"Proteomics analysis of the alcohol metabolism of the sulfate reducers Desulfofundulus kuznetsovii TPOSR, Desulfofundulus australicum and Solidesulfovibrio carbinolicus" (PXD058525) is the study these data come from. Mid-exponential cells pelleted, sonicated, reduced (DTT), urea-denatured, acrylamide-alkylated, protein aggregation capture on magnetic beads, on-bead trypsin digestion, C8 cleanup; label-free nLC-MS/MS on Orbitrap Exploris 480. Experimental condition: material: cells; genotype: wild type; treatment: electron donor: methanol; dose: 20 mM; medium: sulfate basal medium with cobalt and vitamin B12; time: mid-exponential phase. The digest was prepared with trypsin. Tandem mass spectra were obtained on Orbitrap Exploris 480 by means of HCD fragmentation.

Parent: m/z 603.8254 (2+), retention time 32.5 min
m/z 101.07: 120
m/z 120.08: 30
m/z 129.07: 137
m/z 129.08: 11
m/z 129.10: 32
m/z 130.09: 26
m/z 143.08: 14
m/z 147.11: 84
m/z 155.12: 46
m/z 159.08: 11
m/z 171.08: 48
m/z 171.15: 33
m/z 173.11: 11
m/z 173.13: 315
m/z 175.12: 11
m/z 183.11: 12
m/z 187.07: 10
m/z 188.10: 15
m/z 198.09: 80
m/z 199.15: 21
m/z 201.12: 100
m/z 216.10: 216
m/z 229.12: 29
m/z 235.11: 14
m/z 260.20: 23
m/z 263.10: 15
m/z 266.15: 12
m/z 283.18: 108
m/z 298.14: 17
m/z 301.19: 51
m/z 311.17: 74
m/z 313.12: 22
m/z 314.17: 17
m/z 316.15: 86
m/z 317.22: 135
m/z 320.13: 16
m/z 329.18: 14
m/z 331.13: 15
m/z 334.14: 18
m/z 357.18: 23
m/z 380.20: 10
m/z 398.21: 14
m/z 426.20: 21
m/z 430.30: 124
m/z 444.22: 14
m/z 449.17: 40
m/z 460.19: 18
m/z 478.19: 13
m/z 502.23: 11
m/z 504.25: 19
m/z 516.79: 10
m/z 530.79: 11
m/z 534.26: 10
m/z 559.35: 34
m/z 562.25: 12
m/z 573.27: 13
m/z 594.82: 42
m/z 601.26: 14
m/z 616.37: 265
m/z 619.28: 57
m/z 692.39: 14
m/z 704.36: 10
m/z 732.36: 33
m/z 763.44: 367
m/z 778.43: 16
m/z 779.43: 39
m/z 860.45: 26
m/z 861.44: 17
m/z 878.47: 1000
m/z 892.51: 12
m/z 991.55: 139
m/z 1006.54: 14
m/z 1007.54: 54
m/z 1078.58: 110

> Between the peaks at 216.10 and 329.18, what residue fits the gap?
The observed gap, 113.08, agrees with the residue mass of leucine or isoleucine (L/I), 113.08.

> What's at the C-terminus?
K, that is, lysine.

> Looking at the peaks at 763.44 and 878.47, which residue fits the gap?
The spacing of 115.03 matches aspartate (D), whose residue mass is 115.03.

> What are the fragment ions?
147.11: y1 +K
260.20: y2 +I
317.22: y3 +G
430.30: y4 +I
559.35: y5 +E
616.37: y6 +G
763.44: y7 +F
878.47: y8 +D
991.55: y9 +I
1078.58: y10 +S
129.07: b2 +GA
216.10: b3 +S
329.18: b4 +I
444.22: b5 +D
129.10: y1-H2O
130.09: y1-NH3
860.45: y8-H2O
861.44: y8-NH3
530.79: y10-H2O 2+
198.09: b3-H2O
311.17: b4-H2O
426.20: b5-H2O
573.27: b6-H2O
101.07: a2
188.10: a3
301.19: a4
594.82: precursor-H2O 2+
159.08: AS internal
173.13: SI-CO internal
183.11: SI-H2O internal
187.07: GE internal
201.12: SI internal
229.12: ID internal
235.11: DF-CO internal
263.10: DF internal
298.14: SID-H2O internal
316.15: SID internal
320.13: DFG internal
334.14: FGE internal
357.18: GEIG internal
449.17: DFGE internal
120.08: immonium F

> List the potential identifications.
GASIDFGEIGIK
Probability correct: 0.99

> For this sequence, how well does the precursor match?
Expected m/z 603.8219; deviation +5.8 ppm.

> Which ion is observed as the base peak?
For m/z 878.47, the assignment is y8: the last 8 residues (DFGEIGIK), charge 1+.

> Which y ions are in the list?
y1, y2, y3, y4, y5, y6, y7, y8, y9 and y10.

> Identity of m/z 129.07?
The ion at m/z 129.07 is b2, corresponding to the first 2 residues (GA), charge 1+.